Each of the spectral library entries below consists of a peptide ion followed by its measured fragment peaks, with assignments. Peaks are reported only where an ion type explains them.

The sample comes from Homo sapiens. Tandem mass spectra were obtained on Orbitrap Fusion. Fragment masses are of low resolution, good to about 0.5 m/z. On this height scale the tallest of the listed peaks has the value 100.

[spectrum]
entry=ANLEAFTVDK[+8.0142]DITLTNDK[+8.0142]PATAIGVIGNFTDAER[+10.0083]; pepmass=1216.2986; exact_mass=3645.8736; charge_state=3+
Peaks
	185.05/15.8 [y1]
	186.06/40.9 [b2]
	299.15/22.7 [b3]
	314.17/12.7 [y2]
	385.20/37.6 [y3]
	386.08/7.3 [y3 isotope]
	411.23/10.0 [b4-NH3]
	428.22/16.7 [b4]
	482.14/13.7 [b5-NH3 or y4-H2O]
	499.18/15.8 [b5]
	500.19/11.7 [y4]
	601.22/11.8 [y5]
	629.29/8.5 [b6-NH3]
	646.26/13.3 [b6]
	729.36/8.7 [b7-H2O]
	747.37/8.2 [b7]
	748.46/9.5 [y6]
	828.36/7.8 [b8-H2O]
	829.38/10.0 [b8-NH3]
	889.72/18.9 [y17++]
	919.40/34.0 [y8]
	920.45/23.6 [y8 isotope]
	1032.48/35.4 [y9]
	1033.46/23.2 [y9 isotope]
	1054.84/11.3 [y20++]
	1131.53/10.3 [y10]
	1161.78/16.3 [y22++]
	1188.57/77.6 [y11]
	1189.54/55.1 [y11 isotope]
	1218.41/12.4 [y23++]
	1275.87/8.0 [y24++]
	1301.64/31.7 [y12]
	1302.60/27.0 [y12 isotope]
	1325.62/12.1 [b12]
	1343.88/21.3 [y25++]
	1372.66/24.8 [y13]
	1373.61/21.4 [y13 isotope]
	1401.52/22.7 [y26++]
	1426.55/7.7 [b13]
	1473.69/19.6 [y14]
	1474.72/16.7 [y14 isotope]
	1501.47/21.8 [y28++]
	1544.70/9.1 [y15]
	1545.84/10.9 [y15 isotope]
	1575.04/15.1 [y29++]
	1610.56/15.1 [y30++]
	1641.76/80.2 [y16]
	1642.76/100.0 [y16 isotope]
	1869.77/7.3 [b17]
	1870.80/8.2 [b17 isotope]
Estimated confidence: very strong, 99%

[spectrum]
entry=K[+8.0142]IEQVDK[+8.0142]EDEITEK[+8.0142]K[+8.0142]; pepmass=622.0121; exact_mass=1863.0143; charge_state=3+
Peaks
	155.09/88.2 [y1]
	232.14/32.5 [b2-H2O]
	250.23/21.5 [b2]
	273.15/31.0 [y2-H2O]
	291.22/100.0 [y2]
	361.17/20.8 [b3-H2O or b6++]
	379.25/15.5 [b3]
	420.24/17.4 [y3]
	494.02/18.2 [b8++]
	507.26/19.2 [b4]
	521.31/69.4 [y4]
	522.18/15.6 [y4 isotope]
	551.60/28.5 [b9++]
	572.33/36.9 [y9++]
	606.46/37.3 [b5]
	634.32/39.2 [y5]
	679.49/21.8 [y11++]
	721.35/49.9 [b6]
	743.46/21.7 [y12++]
	763.47/45.3 [y6]
	808.01/86.3 [y13++]
	855.55/26.2 [b14++ or y14-H2O++]
	864.59/79.6 [y14++]
	878.43/63.1 [y7]
	879.39/20.5 [y7 isotope]
	968.46/15.7 [b8-H2O]
	1007.45/46.5 [y8]
	1008.41/27.5 [y8 isotope]
	1258.57/35.6 [y10]
	1259.55/19.5 [y10 isotope]
Estimated confidence: very strong, 99%

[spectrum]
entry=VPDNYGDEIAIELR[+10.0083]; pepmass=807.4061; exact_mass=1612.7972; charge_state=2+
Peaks
	136.06/27.3 [Y immonium]
	167.09/7.4 [y1-H2O]
	169.14/16.5 [a2]
	185.11/33.9 [y1]
	197.06/7.4 [b2]
	294.10/6.3 [b3-H2O]
	298.23/36.5 [y2]
	312.16/10.3 [b3]
	409.16/9.0 [b4-NH3 or y3-H2O]
	426.20/11.2 [b4]
	427.23/26.4 [y3]
	428.25/8.8 [y3 isotope]
	540.33/15.1 [y4]
	541.29/6.6 [y4 isotope]
	561.28/13.9 [a5]
	611.32/41.7 [y5]
	612.32/15.5 [y5 isotope]
	724.46/23.5 [y6]
	725.45/9.5 [y6 isotope]
	853.47/29.2 [y7]
	854.50/19.4 [y7 isotope]
	968.46/19.5 [y8]
	969.51/11.9 [y8 isotope]
	1025.54/100.0 [y9]
	1026.48/57.1 [y9 isotope]
	1188.53/35.3 [y10]
	1189.51/25.2 [y10 isotope]
	1285.59/6.0 [y11-NH3]
	1302.58/28.9 [y11]
	1303.56/22.3 [y11 isotope]
	1417.60/35.5 [y12]
	1418.59/39.0 [y12 isotope]
	1514.56/6.3 [y13]
	1515.57/6.8 [y13 isotope]
Estimated confidence: very strong, 99%